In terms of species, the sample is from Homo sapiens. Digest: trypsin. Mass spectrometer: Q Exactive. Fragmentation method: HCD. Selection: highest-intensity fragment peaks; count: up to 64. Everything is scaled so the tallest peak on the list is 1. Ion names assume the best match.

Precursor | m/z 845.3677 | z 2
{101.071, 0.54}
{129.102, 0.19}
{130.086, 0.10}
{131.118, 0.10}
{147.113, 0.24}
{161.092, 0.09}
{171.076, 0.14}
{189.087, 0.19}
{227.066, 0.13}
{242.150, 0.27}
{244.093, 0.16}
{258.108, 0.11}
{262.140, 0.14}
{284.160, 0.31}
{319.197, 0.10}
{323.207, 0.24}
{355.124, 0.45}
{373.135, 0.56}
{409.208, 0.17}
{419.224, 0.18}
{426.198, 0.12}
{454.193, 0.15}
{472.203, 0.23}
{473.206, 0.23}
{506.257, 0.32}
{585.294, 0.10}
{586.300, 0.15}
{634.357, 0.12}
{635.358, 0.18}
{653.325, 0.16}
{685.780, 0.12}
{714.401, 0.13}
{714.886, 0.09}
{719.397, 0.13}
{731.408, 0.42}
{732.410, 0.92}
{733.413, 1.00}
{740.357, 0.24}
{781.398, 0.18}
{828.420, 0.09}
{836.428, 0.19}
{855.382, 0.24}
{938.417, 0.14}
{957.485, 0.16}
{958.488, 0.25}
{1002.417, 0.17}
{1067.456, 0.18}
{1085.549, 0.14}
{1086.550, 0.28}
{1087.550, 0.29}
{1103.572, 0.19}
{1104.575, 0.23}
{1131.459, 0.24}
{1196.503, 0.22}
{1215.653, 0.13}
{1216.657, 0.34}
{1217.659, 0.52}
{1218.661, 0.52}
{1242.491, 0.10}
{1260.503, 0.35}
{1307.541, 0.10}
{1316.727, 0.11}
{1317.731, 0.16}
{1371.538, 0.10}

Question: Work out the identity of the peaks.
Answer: 101.071 imm(Q); 129.102 y1-H2O; 130.086 y1-NH3; 147.113 y1; 161.092 a2; 171.076 b2-H2O; 189.087 b2; 284.160 b3-H2O; 419.224 y4; 506.257 y5; 653.325 y6; 685.780 y12-H2O(2+); 740.357 y7; 855.382 y8; 938.417 y9-CH4SO; 1002.417 y9; 1067.456 y10-CH4SO; 1131.459 y10; 1196.503 y11-CH4SO; 1242.491 y11-H2O; 1260.503 y11; 1371.538 y12-NH3

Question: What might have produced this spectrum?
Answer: TSLQEEM[+15.9949]DSFSGSQK (confidence 99%)